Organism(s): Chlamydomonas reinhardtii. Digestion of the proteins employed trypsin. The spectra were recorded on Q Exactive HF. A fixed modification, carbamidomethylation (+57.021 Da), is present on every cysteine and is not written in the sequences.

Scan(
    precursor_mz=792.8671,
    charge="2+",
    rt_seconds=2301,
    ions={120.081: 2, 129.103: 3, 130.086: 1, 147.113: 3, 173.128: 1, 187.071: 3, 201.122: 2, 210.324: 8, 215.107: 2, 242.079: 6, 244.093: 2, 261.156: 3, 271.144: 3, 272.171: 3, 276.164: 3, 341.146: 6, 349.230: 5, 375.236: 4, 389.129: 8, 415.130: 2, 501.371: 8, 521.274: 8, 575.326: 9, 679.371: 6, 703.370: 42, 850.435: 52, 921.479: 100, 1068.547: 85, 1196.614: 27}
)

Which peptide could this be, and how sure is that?
DSGEQFAFQAEVTR, probability 0.99

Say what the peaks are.
120.081,imm. F
173.128,internal VT-CO
187.071,internal GE
201.122,internal VT
242.079,b3-H2O+
276.164,y2+
375.236,y3+
389.129,b4+
575.326,y5+
703.370,y6+
850.435,y7+
921.479,y8+
1068.547,y9+
1196.614,y10+

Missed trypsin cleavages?
No, none.

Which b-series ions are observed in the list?
b4.

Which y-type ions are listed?
y2, y3, y5, y6, y7, y8, y9 and y10.

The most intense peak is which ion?
The signal at m/z 921.479 is annotated y8+: the last 8 residues (AFQAEVTR), charge 1+.